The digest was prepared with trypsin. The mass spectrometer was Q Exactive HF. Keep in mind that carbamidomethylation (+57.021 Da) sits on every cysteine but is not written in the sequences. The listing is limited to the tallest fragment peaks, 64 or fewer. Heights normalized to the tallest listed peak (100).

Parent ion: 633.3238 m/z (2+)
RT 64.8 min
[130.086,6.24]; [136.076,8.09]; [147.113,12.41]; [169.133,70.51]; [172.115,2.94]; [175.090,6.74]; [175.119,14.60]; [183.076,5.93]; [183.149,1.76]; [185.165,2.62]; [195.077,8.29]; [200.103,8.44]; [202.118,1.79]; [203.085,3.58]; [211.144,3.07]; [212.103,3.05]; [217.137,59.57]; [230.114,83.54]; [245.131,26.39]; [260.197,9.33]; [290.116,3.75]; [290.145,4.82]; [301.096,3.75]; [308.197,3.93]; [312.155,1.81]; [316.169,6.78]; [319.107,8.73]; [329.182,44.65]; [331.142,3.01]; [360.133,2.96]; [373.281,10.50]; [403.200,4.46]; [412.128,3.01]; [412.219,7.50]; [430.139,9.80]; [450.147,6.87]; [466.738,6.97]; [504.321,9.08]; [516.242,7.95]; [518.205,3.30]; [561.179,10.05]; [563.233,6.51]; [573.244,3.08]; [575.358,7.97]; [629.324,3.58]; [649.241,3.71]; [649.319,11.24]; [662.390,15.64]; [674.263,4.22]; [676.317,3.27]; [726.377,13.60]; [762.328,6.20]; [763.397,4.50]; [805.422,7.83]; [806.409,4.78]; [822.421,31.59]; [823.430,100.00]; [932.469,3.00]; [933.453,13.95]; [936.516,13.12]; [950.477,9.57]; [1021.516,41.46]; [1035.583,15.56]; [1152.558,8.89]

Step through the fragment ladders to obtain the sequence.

The 2+ precursor at m/z 633.3238 corresponds to a neutral mass of 1264.633 Da.

y ions, from the C-terminus, starting at water plus a proton (19.018):
y1 147.113: +128.095 = K
y2 260.197: +113.084 = L/I
y3 373.281: +113.084 = L/I
y4 504.321: +131.040 = M
y5 575.358: +71.037 = A
y6 662.390: +87.032 = S
y7 822.421: +160.031 = C(+57.02)
y8 950.477: +128.056 = Q
y9 1021.516: +71.039 = A
y10 1152.558: +131.042 = M
Delta (MH+ - last y): 113.08 = L/I

For the b series, read from the N-terminus and start from a proton (1.007):
b2 245.131: +244.124 = a gap consistent with F + P, or L/I + M
b3 316.169: +71.038 = A
b ion 762.328: +446.159 = a stretch that the mass alone does not identify

Match: IMAQCSAMLLK, calculated mass 1264.634 Da. The ladders do not distinguish L from I.

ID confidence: 99%
Peak annotations: y1-NH3 at 130.086, y1 at 147.113, a2 at 217.137, b2 at 245.131, y2 at 260.197, int. SAM at 290.116, int. CSA-H2O at 301.096, b3 at 316.169, int. CSA at 319.107, int. MAQ at 331.142, int. AQC at 360.133, y3 at 373.281, y7-NH3++ at 403.200, int. CSAM at 450.147, y8-H2O++ at 466.738, y4 at 504.321, y5 at 575.358, y6 at 662.390, b6-NH3 at 674.263, b7 at 762.328, y7 at 822.421, y8-H2O at 932.469, y8-NH3 at 933.453, y8 at 950.477, y9 at 1021.516, y10 at 1152.558
Likely interfering peptide: TQVIPPLPEDR, charge 2, m/z 632.85; its peaks: y1 at 175.119, b2 at 230.114, y2 at 290.145, b3 at 329.182, y4 at 516.242, y5 at 629.324, y6 at 726.377, y7 at 823.430, y8 at 936.516, y9 at 1035.583